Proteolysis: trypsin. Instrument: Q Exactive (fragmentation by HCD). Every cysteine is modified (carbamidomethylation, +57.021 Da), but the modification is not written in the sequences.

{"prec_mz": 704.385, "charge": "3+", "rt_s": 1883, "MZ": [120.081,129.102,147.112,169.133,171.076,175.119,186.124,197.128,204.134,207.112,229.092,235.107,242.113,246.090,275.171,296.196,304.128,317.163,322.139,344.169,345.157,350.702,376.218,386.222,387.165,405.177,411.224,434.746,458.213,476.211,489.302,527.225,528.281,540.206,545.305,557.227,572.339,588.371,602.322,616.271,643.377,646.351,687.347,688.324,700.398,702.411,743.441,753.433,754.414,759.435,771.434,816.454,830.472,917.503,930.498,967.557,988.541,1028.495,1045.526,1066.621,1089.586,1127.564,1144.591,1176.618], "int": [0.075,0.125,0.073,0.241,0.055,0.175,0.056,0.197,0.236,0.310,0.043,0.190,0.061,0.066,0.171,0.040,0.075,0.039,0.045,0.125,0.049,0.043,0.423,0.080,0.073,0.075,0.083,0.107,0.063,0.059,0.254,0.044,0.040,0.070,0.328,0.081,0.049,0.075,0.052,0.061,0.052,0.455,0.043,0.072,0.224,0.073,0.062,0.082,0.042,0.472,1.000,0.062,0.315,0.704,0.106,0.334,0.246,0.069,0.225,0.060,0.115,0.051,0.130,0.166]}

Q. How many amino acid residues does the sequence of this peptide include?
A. The peptide has 22 residues.

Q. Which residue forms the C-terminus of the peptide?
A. K = lysine.

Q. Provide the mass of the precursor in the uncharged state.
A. First m/z − 1.00728, then × 3: 2110.133 Da.

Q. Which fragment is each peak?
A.
129.102  y(1)-H2O
147.112  y(1)
169.133  PV-CO internal
186.124  b(2)
197.128  PV internal
204.134  y(2)
229.092  NN internal
275.171  y(3)
296.196  PVV internal
350.702  b(8)²⁺
376.218  y(4)
386.222  b(9)²⁺
411.224  PVVD internal
434.746  b(10)²⁺
489.302  y(5)
572.339  b(6)
588.371  y(6)
643.377  b(7)
700.398  b(8)
702.411  y(7)
743.441  a(9)
754.414  b(9)-NH3
771.434  b(9)
816.454  y(8)
930.498  y(9)
967.557  b(11)
1028.495  y(10)-NH3
1045.526  y(10)
1066.621  b(12)
1127.564  y(11)-NH3
1144.591  y(11)

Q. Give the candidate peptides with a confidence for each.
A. KGLTTAAGAPVVDNNNVITAGK (0.99)

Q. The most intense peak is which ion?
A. The ion b(9) gives the peak at m/z 771.434; it corresponds to the first 9 residues (KGLTTAAGA), charge 1+.

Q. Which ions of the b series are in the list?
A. b2, b6, b7, b8, b9, b10, b11 and b12.

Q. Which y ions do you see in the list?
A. y1, y2, y3, y4, y5, y6, y7, y8, y9, y10 and y11.